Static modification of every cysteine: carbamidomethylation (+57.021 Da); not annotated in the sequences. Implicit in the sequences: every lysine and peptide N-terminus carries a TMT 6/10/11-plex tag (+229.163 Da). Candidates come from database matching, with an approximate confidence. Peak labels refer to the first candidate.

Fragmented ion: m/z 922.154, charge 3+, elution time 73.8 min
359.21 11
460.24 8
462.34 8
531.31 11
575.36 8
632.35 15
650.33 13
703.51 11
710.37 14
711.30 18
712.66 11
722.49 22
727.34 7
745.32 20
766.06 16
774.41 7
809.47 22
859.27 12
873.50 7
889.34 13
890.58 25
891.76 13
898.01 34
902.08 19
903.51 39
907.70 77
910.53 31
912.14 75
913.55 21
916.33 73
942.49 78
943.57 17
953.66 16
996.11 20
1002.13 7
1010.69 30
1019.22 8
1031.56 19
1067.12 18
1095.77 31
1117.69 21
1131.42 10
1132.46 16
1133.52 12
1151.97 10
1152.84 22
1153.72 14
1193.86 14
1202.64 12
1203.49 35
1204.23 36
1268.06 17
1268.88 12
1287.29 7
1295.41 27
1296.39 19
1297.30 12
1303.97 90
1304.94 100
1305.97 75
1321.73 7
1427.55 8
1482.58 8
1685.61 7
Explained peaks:
- 462.34: y3
- 575.36: y4
- 703.51: y5
- 774.41: y6
- 942.49: y8
- 650.33: y9(2+)
- 722.49: y11(2+)
- 766.06: y12(2+)
- 809.47: y13(2+)
- 873.50: y14(2+)
- 953.66: y15(2+)
- 1010.69: y16(2+)
- 1067.12: y17(2+)
- 1117.69: y18(2+)
- 1203.49: y20(2+)
- 359.21: b1
- 460.24: b2
- 531.31: b3
- 632.35: b4
- 745.32: b5
- 859.27: b6
- 1321.73: b10
- 912.14: b13(2+)
- 996.11: b15(2+)
- 1031.56: b16(2+)
- 1095.77: b17(2+)
- 1151.97: b18(2+)
- 1202.64: b19(2+)
- 727.34: b5-H2O
- 1193.86: b19-H2O(2+)
- 916.33: p-H2O(3+)
- 943.57: y8 M+1
Top candidate: ETATLNCQSSGSKPAAQLTWR, probability 99%
Modifications: only the fixed ones | Elemental formula: C112[13C]8H196N32[15N]2O38S | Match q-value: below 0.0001

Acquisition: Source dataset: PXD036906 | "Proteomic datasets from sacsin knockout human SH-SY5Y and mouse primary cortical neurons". Biological source: Mus musculus. Digestion protease: trypsin. Fragmentation type: CID. MS2 resolution: low (0.5 m/z tolerance).